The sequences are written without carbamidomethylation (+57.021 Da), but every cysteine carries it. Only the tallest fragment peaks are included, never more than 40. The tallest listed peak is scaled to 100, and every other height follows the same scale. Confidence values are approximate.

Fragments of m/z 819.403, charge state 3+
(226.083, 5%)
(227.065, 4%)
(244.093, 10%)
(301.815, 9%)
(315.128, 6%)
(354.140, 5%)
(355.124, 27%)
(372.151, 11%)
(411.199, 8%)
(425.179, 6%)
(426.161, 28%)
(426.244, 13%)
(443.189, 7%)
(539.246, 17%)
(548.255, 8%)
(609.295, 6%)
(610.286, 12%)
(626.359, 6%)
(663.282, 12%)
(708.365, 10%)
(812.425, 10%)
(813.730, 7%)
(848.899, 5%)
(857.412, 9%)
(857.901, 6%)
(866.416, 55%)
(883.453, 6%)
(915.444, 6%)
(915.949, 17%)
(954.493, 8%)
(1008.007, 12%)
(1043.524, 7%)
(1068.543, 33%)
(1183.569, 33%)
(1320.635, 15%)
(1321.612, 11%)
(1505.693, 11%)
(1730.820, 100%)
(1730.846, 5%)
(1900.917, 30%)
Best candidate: QDQALAVPQGQHN[Deamidated]NAAGESLPGPR
Chance of being right: 95%
Mods: deamidation on N13; Molecular formula: C102H162N34O37; Calculated monoisotopic mass: 2455.1840 Da; Bonds covered: 15 of 23; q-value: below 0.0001; Protein: PPM-type phosphatase domain-containing protein (SMACR_12795, A0A8S8ZX56); Organism: Sordaria macrospora; Neutral mass: 2455.187 Da; Order taken from the database: Q1-D2, P8-Q9, G10-Q11, G17-E18, S19-L20, P21-R24
Peak assignments:
1730.820  y17+
1068.543  y11+
1183.569  y12+
1900.917  y19+
426.161  b4-NH3+
355.124  b3-NH3+
539.246  b5-NH3+
1320.635  y13+
426.244  y4+
610.286  b6-NH3+
663.282  int. PQGQHN[Deamidated]
372.151  b3+
1505.693  y15+
708.365  b7-H2O+
244.093  b2+
812.425  y8+
857.412  y17-NH3++
411.199  int. PQGQ
548.255  int. PQGQH
954.493  y10+
443.189  b4+
813.730  precursor-NH3+++
315.128  int. DQA
425.179  b4-H2O+
609.295  b6-H2O+
883.453  y9+
626.359  y6+
915.444  y18++
354.140  b3-H2O+
226.083  b2-H2O+
227.065  b2-NH3+

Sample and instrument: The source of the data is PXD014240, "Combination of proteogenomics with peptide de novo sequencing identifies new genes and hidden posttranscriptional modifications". Sample: Sordaria macrospora. The sample: strain: R19027 (wild type); genotype: wild type; genome: PRJNA391581; material: mycelium; time: 7 days; medium: BMM liquid medium; method: trypsin digestion, pH 8. Protein digestion was performed with trypsin.